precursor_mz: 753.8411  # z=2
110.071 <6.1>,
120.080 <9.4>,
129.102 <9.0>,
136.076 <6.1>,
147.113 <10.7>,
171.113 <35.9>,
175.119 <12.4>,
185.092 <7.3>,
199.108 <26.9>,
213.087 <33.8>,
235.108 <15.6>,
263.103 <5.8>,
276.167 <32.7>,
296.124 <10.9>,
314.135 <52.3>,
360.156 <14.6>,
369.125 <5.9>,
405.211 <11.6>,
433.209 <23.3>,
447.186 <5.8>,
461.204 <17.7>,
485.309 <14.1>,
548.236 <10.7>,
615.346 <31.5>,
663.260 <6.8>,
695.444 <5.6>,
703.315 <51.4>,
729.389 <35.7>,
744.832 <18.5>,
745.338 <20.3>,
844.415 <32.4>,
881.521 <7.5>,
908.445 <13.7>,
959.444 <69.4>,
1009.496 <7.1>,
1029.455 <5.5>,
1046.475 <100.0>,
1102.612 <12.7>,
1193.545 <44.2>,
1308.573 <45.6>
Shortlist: {"TPDFSN[+0.9840]DNPLETR": "high"}
Modifications: deamidation on N6; Chemical formula: C63H95N17O26; Monoisotopic mass: 1505.6634 Da; Precursor error: +2.8 ppm; Intensity explained: 89%; Measured neutral mass: 1505.668 Da
Annotation:
  1046.475 y9
  959.444 y8
  314.135 b3
  703.315 y12^2+
  1308.573 y11
  1193.545 y10
  171.113 a2
  729.389 y6
  213.087 int PD
  276.167 y2
  844.415 y7
  615.346 y5
  199.108 b2
  433.209 a4
  745.338 prec-18^2+ isotope
  744.832 prec-18^2+
  461.204 b4
  235.108 int FS
  360.156 int PDF
  175.119 y1
  405.211 y3
  296.124 b3-18
  548.236 b5
  120.080 Imm-F
  185.092 int PD-28
  663.260 b6
  447.186 int PDFS
  263.103 int DF
  1029.455 y9-17

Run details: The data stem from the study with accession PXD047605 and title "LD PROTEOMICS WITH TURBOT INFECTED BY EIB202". The biological source of the sample is Scophthalmus maximus. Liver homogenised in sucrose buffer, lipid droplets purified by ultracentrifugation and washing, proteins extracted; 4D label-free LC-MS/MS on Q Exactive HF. Recorded for this sample: material: liver lipid droplets; time: 48 hours post-injection; treatment: PBS injection (control). Enzymatic digestion was performed using trypsin. Tandem mass spectra were obtained on Q Exactive HF by means of HCD fragmentation.